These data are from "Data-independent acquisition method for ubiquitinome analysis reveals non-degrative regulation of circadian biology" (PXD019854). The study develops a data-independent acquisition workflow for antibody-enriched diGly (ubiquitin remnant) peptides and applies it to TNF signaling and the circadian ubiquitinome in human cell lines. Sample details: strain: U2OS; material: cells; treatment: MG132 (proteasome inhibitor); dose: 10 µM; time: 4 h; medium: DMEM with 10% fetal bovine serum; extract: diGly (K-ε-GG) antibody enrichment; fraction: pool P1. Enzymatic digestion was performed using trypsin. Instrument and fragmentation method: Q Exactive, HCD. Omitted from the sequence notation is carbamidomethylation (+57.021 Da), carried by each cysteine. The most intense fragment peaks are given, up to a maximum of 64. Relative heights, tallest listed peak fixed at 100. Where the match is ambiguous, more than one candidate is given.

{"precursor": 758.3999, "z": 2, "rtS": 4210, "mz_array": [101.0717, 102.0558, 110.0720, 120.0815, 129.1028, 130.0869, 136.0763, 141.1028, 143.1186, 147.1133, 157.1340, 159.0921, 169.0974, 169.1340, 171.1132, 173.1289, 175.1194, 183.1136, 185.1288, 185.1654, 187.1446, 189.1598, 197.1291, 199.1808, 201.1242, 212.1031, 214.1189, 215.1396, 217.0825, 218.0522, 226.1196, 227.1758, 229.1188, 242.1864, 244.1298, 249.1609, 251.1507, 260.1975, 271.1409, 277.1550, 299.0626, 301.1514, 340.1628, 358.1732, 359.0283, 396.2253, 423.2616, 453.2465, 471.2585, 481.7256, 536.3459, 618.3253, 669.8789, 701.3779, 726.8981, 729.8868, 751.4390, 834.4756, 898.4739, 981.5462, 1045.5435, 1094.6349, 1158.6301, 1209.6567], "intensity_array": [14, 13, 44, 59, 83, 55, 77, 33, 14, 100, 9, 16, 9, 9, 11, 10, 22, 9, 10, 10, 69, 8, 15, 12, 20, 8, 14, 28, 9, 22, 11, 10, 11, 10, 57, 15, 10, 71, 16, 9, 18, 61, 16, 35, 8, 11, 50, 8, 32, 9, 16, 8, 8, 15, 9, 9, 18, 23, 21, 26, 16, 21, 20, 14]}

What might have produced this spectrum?
K(+114.04)DLFM(+15.99)NTLYLK
Match confidence: confident, 99%

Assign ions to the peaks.
120.0815 imm. F, 129.1028 y1-H2O+, 130.0869 y1-NH3+, 136.0763 imm. Y, 147.1133 y1+, 187.1446 internal TL-CO, 197.1291 internal TL-H2O, 201.1242 internal DL-CO, 215.1396 internal TL, 229.1188 internal DL, 242.1864 y2-H2O+, 249.1609 internal LY-CO, 260.1975 y2+, 277.1550 internal LY, 340.1628 b2-H2O+, 358.1732 b2+, 423.2616 y3+, 453.2465 b3-H2O+, 471.2585 b3+, 481.7256 b7-H2O++, 536.3459 y4+, 618.3253 b4+, 751.4390 y6+, 834.4756 y7-CH4SO+, 898.4739 y7+, 981.5462 y8-CH4SO+, 1045.5435 y8+, 1094.6349 y9-CH4SO+, 1158.6301 y9+, 1209.6567 y10-CH4SO+

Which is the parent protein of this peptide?
Sacsin (SACS, Q9NZJ4), residues 3185 to 3195.

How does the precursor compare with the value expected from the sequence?
The expected m/z is 758.3974, making the error +3.3 ppm.

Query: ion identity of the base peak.
m/z 147.1133 = y1+; the last residue (K), charge 1+.

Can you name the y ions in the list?
y1, y2, y3, y4, y6, y7, y8 and y9.